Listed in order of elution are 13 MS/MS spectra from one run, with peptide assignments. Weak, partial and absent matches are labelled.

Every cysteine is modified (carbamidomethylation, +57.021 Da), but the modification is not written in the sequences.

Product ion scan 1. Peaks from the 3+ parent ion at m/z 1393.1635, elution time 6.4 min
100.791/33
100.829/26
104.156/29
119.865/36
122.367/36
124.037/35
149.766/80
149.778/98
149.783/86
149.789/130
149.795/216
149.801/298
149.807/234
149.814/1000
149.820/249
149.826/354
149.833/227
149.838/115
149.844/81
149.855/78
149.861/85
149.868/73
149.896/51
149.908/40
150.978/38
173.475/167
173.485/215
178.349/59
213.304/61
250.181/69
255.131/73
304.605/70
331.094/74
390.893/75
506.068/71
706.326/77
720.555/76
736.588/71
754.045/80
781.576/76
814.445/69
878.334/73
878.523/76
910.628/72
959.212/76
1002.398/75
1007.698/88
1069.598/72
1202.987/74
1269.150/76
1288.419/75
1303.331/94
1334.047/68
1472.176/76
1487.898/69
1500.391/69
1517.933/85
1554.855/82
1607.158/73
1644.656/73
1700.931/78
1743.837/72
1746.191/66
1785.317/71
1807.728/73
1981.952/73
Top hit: no confident match
Observed mass: 4176.469 Da

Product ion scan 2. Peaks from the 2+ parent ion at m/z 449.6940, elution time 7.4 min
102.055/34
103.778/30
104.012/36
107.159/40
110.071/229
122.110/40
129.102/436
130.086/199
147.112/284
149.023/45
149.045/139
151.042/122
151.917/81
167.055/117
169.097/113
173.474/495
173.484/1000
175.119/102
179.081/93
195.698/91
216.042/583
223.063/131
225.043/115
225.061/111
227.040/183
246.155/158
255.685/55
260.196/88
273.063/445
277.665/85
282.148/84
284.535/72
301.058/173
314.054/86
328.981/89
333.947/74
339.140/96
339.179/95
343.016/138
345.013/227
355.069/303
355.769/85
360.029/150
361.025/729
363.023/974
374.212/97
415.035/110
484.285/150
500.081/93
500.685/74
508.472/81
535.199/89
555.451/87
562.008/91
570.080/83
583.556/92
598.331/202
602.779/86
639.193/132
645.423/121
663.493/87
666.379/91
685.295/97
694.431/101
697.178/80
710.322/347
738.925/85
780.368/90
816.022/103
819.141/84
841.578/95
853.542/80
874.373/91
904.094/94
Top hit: GY(+79.97)NSHIK (tentative)
Observed mass: 897.373 Da
Peak annotations:
110.071	immonium H
129.102	y1-H2O+
130.086	y1-NH3+
147.112	y1+
216.042	immonium Y(ph)
260.196	y2+
273.063	a2+
301.058	b2+
484.285	y4+
598.331	y5+
639.193	b5+

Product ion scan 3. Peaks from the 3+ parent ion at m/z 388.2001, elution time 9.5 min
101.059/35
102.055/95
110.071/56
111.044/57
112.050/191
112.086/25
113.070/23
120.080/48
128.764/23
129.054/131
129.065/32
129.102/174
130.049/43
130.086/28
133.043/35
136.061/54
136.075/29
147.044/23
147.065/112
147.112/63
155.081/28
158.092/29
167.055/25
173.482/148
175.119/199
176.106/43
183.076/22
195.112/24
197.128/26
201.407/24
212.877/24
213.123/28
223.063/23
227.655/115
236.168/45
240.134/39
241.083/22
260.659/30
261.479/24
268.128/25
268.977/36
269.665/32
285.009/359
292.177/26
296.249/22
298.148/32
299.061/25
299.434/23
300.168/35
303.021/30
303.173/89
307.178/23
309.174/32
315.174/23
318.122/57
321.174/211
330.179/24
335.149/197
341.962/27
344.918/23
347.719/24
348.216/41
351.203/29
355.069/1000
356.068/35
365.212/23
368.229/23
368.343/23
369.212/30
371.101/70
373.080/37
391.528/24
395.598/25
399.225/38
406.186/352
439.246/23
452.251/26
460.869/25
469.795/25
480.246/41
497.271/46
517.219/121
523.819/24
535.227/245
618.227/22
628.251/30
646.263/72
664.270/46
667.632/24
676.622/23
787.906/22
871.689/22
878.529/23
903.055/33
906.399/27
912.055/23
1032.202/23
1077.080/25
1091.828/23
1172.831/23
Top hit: KKELEEACR (confident)
Modified residues: only the fixed ones
Taxon: Alicyclobacillus acidoterrestris
Observed mass: 1161.578 Da
Peak annotations:
102.055	immonium E
112.086	immonium R-NH3
129.102	b2++
133.043	immonium C(cam)
158.092	y1-NH3+
175.119	y1+
318.122	y2-NH3+
335.149	y2+
368.229	b3-H2O+
369.212	b3-NH3+
406.186	y3+
517.219	y4-H2O+
535.227	y4+
646.263	y5-H2O+
664.270	y5+
906.399	y7+

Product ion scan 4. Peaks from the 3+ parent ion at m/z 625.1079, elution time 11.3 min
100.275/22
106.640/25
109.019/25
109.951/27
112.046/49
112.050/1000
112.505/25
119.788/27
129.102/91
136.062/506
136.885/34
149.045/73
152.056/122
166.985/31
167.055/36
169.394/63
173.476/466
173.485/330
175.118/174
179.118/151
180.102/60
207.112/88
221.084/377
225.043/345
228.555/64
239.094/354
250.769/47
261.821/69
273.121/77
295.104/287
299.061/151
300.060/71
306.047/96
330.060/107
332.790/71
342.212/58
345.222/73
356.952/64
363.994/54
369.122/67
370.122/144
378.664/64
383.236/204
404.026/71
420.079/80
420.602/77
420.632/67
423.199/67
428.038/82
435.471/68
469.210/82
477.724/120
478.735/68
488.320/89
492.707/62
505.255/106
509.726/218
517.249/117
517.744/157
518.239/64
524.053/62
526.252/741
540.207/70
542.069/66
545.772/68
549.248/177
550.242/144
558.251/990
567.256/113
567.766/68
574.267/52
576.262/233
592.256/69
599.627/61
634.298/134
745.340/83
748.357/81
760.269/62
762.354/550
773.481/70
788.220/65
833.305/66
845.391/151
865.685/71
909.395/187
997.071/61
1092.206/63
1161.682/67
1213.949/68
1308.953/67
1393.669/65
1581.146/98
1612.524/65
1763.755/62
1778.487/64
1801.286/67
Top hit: no reliable match
Observed mass: 1872.302 Da

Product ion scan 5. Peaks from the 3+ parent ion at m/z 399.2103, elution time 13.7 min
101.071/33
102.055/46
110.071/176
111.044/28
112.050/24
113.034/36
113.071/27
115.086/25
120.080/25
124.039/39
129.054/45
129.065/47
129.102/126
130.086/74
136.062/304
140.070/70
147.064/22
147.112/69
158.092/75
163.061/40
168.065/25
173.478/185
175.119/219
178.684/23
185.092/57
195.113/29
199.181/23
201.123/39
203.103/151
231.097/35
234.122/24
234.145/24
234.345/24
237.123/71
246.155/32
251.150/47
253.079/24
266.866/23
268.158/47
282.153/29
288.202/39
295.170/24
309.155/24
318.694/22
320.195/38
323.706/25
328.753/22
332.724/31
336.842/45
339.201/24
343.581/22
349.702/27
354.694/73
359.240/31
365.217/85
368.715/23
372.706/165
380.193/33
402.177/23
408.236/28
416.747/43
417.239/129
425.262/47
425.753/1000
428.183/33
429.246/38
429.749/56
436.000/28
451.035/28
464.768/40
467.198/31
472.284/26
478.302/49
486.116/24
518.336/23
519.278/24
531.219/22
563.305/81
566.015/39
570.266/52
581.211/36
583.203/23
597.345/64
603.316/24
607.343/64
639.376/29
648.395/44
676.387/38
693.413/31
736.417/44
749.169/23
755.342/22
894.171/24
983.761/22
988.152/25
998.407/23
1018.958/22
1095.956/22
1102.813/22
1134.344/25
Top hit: TEDPRATHLR (fairly confident)
Modified residues: none
Taxon: Alicyclobacillus acidoterrestris
Observed mass: 1194.609 Da
Peak annotations:
102.055	immonium E
110.071	immonium H
158.092	y1-NH3+
175.119	y1+
203.103	a2+
231.097	b2+
288.202	y2+
368.715	y6-NH3++
408.236	y3-NH3+
416.747	y7-H2O++
417.239	y7-NH3++
425.262	y3+
425.753	y7++
563.305	internal PRATH
597.345	y5+
676.387	internal PRATHL
736.417	y6-NH3+

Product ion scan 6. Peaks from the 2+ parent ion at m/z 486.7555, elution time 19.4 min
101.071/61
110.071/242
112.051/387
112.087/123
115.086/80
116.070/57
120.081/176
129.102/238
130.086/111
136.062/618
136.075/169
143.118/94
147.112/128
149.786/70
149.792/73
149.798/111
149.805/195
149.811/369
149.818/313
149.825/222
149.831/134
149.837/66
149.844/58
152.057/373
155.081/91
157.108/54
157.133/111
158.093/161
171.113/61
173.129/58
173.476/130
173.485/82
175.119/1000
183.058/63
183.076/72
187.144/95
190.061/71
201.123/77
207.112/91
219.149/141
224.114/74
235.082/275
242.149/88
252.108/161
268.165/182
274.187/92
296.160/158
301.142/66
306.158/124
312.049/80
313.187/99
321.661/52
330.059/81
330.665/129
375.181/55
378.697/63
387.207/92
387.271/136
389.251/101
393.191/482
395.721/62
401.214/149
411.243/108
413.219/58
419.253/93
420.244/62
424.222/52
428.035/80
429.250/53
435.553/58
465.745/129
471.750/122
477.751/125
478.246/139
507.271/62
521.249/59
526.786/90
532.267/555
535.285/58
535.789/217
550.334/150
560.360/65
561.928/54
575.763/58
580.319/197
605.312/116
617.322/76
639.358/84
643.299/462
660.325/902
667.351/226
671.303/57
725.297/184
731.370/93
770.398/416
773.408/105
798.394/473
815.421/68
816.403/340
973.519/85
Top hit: (-17.03)-QAIQRSMR (leaning)
Observed mass: 971.496 Da
Peak annotations:
101.071	immonium Q
112.087	immonium R-NH3
155.081	a2+
157.108	y1-H2O+
158.093	y1-NH3+
175.119	y1+
183.076	b2+
268.165	a3+
296.160	b3+
306.158	y2+
313.187	internal AIQ
330.665	y5-NH3++
375.181	y3-H2O+
387.207	y6-NH3++
393.191	y3+
395.721	y6++
424.222	b4+
477.751	prec-H2O++
478.246	prec-NH3++
532.267	y4-NH3+
580.319	b5+
639.358	a6+
660.325	y5-NH3+
667.351	b6+
770.398	a7+
773.408	y6-NH3+
798.394	b7+

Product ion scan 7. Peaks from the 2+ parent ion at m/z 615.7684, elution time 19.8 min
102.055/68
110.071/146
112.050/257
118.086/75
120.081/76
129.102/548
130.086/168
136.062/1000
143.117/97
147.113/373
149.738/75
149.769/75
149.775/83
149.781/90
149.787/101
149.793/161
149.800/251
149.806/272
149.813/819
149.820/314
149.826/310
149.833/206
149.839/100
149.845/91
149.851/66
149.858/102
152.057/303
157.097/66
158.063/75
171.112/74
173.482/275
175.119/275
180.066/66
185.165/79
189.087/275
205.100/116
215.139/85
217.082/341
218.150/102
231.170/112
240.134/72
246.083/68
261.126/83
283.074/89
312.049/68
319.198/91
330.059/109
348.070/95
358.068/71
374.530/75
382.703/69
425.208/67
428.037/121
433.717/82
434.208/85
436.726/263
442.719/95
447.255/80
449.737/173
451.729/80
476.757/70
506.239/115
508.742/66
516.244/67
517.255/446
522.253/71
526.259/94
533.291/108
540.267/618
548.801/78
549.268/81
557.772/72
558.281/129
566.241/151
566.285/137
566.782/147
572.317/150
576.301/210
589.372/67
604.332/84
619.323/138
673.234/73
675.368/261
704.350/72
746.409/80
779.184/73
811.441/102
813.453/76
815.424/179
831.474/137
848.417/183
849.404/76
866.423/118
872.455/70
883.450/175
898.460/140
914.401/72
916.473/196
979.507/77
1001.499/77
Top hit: SETS(+79.97)AVEQTAK (leaning); alternatively SET(+79.97)SAVEQTAK (doubtful)
Taxon: Alicyclobacillus acidoterrestris
Observed mass: 1229.522 Da
Peak annotations for the leading candidate:
102.055	immonium E
129.102	y1-H2O+
130.086	y1-NH3+
147.113	y1+
189.087	a2+
217.082	b2+
218.150	y2+
319.198	y3+
447.255	y4+
566.782	prec-H3PO4++
576.301	y5+
675.368	y6+
746.409	y7+
815.424	y8-H3PO4+
916.473	y9-H3PO4+

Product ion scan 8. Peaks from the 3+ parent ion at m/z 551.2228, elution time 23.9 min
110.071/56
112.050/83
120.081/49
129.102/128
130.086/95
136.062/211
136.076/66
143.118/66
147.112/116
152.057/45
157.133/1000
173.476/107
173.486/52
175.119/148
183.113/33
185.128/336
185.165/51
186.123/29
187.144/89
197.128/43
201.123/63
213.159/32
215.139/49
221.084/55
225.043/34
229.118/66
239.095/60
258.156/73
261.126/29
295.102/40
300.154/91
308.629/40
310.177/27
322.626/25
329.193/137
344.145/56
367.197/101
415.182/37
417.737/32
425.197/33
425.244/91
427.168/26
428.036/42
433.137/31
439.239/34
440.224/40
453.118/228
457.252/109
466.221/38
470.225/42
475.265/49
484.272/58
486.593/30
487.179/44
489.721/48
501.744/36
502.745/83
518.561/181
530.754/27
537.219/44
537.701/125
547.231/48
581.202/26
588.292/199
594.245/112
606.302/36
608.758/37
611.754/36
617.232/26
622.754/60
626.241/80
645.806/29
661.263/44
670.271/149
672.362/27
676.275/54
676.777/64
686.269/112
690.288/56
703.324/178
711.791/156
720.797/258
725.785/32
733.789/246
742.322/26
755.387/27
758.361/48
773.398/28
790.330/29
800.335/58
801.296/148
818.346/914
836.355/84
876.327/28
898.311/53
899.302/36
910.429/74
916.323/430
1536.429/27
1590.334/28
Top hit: unassigned
Observed mass: 1650.647 Da

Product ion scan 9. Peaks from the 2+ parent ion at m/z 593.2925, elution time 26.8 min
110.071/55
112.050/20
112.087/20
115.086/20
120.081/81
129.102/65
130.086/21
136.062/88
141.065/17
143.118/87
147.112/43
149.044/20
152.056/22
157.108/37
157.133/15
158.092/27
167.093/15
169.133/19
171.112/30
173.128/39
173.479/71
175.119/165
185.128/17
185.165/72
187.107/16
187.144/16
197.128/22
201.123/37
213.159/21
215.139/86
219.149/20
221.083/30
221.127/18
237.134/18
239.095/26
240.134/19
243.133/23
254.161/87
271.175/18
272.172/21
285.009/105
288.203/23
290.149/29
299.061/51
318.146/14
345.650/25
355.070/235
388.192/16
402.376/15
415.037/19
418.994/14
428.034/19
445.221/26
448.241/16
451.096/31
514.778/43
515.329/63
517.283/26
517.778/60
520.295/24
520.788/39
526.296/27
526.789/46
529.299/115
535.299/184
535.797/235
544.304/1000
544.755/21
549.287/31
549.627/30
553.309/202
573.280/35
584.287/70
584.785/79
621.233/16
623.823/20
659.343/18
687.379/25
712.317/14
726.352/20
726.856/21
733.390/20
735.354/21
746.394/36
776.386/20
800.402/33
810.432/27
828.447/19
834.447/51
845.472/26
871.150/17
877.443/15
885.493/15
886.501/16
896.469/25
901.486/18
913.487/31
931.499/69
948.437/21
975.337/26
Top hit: RPYSS(+79.97)GGILR (doubtful); alternatively RPYS(+79.97)SGGILR (doubtful)
Observed mass: 1184.570 Da
Peak annotations for the leading candidate:
112.087	immonium R-NH3
157.108	y1-H2O+
158.092	y1-NH3+
175.119	y1+
237.134	b2-NH3+
254.161	b2+
271.175	y2-NH3+
288.203	y2+
515.329	y5+
544.304	prec-H3PO4++
573.280	b5-H3PO4+
584.287	prec-H2O++
584.785	prec-NH3++
800.402	b8-H3PO4+
834.447	y8-H3PO4+
913.487	b9-H3PO4+
931.499	y9-H3PO4+

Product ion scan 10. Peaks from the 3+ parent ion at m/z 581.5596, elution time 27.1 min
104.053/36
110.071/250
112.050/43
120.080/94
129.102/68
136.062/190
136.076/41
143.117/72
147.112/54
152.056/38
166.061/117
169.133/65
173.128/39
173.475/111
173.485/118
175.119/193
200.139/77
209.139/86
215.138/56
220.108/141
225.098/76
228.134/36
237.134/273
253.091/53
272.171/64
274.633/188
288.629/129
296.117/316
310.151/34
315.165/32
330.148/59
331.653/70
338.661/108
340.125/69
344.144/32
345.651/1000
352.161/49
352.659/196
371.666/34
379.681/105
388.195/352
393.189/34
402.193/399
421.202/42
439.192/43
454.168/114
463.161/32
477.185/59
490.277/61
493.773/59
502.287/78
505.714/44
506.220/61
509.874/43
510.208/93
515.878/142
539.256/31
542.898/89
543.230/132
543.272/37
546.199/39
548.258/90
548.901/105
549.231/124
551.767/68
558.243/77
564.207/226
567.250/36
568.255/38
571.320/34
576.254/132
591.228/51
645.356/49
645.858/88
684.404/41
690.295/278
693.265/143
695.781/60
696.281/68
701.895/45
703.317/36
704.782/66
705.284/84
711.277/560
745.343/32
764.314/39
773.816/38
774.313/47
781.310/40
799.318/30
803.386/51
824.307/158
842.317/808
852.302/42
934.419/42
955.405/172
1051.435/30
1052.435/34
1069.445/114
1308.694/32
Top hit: unidentified
Observed mass: 1741.657 Da

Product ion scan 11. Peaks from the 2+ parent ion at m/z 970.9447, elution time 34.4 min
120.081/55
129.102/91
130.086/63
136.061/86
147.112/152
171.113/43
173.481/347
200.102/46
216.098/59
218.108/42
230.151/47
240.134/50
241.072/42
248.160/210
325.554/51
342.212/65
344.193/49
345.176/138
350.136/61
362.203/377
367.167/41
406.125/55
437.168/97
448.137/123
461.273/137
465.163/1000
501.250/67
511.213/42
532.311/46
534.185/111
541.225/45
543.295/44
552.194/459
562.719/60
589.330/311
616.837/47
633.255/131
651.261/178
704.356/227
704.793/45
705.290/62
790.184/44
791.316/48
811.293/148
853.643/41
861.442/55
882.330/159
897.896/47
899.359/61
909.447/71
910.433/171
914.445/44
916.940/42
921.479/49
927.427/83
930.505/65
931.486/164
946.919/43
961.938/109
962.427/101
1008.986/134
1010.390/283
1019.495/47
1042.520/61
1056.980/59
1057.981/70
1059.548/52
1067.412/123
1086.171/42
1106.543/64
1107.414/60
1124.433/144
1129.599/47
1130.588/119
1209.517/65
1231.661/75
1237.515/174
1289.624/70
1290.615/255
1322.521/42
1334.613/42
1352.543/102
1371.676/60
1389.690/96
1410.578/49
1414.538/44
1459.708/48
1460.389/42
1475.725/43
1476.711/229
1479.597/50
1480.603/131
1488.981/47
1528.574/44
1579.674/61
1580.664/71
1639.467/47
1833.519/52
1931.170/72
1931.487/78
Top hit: YRVVEVT(+79.97)SM(+15.99)SMTVNTK (doubtful); alternatively YRVVEVTS(+79.97)M(+15.99)SMTVNTK (doubtful)
Observed mass: 1939.875 Da
Peak annotations for the leading candidate:
129.102	y1-H2O+
130.086	y1-NH3+
147.112	y1+
230.151	y2-H2O+
248.160	y2+
344.193	y3-H2O+
345.176	y3-NH3+
362.203	y3+
461.273	y4+
897.896	b15++
927.427	b7+
961.938	prec-H2O++
962.427	prec-NH3++
1480.603	b12+
1579.674	b13+
1580.664	b13+ isotope

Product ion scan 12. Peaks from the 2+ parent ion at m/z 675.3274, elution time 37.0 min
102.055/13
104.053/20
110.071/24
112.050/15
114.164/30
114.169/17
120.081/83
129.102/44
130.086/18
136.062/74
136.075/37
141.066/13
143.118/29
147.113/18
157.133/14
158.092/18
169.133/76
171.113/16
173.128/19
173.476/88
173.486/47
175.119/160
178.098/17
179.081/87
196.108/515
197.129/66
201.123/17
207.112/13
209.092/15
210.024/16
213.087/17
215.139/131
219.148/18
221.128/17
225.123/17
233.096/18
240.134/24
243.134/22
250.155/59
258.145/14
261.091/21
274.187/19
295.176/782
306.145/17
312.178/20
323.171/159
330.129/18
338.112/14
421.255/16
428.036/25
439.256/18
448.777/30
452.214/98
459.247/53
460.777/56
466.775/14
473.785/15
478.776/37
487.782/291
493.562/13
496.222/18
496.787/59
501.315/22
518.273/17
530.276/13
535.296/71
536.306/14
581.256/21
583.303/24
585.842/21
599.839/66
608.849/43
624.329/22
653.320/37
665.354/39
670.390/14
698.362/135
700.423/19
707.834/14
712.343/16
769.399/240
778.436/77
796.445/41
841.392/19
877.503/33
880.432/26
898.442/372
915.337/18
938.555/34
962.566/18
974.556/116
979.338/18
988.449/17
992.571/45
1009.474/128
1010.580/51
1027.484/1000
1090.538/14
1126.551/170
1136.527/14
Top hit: VVYFEEKT(+79.97)VR (tentative)
Observed mass: 1348.640 Da
Peak annotations:
102.055	immonium E
120.081	immonium F
136.075	immonium Y
158.092	y1-NH3+
175.119	y1+
274.187	y2+
583.303	y4+
712.343	y5+
841.392	y6+
988.449	y7+

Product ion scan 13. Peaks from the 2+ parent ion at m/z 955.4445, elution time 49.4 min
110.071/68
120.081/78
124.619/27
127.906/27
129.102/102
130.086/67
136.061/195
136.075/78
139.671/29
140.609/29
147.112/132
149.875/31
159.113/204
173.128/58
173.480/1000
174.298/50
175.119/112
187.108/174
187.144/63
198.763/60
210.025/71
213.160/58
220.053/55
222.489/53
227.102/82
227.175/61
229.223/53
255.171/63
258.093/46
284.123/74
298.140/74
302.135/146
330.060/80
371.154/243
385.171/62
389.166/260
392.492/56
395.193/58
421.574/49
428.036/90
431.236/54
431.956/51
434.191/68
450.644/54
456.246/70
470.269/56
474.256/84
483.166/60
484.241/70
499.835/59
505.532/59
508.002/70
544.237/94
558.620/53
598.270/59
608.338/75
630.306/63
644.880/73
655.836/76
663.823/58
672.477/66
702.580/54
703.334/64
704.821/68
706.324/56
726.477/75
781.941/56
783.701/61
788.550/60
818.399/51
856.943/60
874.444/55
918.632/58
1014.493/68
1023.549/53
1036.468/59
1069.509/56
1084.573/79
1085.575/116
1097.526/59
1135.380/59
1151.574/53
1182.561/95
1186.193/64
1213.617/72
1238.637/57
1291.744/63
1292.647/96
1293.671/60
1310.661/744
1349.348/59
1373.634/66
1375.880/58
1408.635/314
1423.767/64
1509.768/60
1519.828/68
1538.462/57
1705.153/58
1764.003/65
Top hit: SVDSLPESLFES(+79.97)YTKK (leaning); alternatively SVDSLPESLFESYT(+79.97)KK (doubtful)
Taxon: Alicyclobacillus acidoterrestris
Observed mass: 1908.874 Da
Peak annotations for the leading candidate:
120.081	immonium F
129.102	y1-H2O+
130.086	y1-NH3+
136.075	immonium Y
147.112	y1+
159.113	a2+
187.108	b2+
284.123	b3-H2O+
302.135	b3+
371.154	b4-H2O+
389.166	b4+
484.241	b5-H2O+
608.338	y5-H3PO4+
655.836	y11-H3PO4++
703.334	internal PESLFE
704.821	y11++
706.324	y5+
1084.573	y9-H3PO4+
1213.617	y10-H3PO4+
1310.661	y11-H3PO4+
1408.635	y11+

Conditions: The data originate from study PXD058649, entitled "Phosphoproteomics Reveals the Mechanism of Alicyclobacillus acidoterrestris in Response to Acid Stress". This one is from Alicyclobacillus acidoterrestris. The study asks how the juice-spoilage bacterium Alicyclobacillus acidoterrestris responds to acid stress at the level of protein phosphorylation. Log-phase cells were moved into medium at pH 2.0, 2.5, 3.0 or 4.0 (control) for 20 or 60 minutes and analysed by quantitative phosphoproteomics. Cells ground in liquid nitrogen, lysed in urea buffer, TCA precipitated, trypsin digested, reduced and alkylated; phosphopeptides enriched; LC-MS/MS on Q Exactive HF. Experimental condition: material: cells; medium: AAM medium. The proteins were cleaved with trypsin. MS2 spectra: HCD, acquired on Q Exactive HF.